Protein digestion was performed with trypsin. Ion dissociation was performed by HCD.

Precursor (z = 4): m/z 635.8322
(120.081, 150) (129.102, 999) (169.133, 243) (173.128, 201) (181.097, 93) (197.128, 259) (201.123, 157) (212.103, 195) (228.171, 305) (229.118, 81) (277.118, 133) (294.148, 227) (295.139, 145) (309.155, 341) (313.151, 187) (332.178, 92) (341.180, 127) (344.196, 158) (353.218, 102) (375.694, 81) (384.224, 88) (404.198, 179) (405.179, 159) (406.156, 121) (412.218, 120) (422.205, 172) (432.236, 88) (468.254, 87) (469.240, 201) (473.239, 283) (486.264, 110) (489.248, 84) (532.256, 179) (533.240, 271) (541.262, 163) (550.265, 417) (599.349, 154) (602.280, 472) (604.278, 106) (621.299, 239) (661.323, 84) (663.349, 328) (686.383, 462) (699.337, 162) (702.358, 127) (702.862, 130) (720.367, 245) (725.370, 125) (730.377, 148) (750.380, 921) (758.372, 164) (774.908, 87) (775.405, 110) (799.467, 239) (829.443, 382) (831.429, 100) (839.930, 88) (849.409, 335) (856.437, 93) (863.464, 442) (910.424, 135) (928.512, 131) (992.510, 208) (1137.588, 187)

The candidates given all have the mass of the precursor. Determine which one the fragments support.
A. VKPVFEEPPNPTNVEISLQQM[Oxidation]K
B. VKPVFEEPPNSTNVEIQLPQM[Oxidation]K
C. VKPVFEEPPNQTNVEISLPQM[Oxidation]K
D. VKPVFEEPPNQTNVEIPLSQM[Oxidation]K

A (VKPVFEEPPNPTNVEISLQQM[Oxidation]K). b and y ion matches: 17 for A, 9 for B, 7 for C and 7 for D.

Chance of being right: 0.99
Identified fragments:
immonium F	120.081
y1-H2O	129.102
b2	228.171
y2-NH3	277.118
y2	294.148
int NPT-H2O	295.139
int PPN	309.155
int NPT	313.151
y5^2+	332.178
int PVF	344.196
y6^2+	375.694
y3-H2O	404.198
y3-NH3	405.179
int PTNV	412.218
y3	422.205
y7^2+	432.236
int PVFE	473.239
y4-CH4SO	486.264
y4-H2O	532.256
y4-NH3	533.240
int PTNVE	541.262
y4	550.265
y5-CH4SO	599.349
int PVFEE	602.280
int PPNPTN	621.299
y5	663.349
y6-CH4SO	686.383
int PVFEEP	699.337
y12^2+	702.358
y12^2+ isotope	702.862
b13^2+	725.370
y6	750.380
b14^2+	774.908
b14^2+ isotope	775.405
y7-CH4SO	799.467
b7	829.443
y15^2+	856.437
y7	863.464
y8-CH4SO	928.512
y8	992.510
b10	1137.588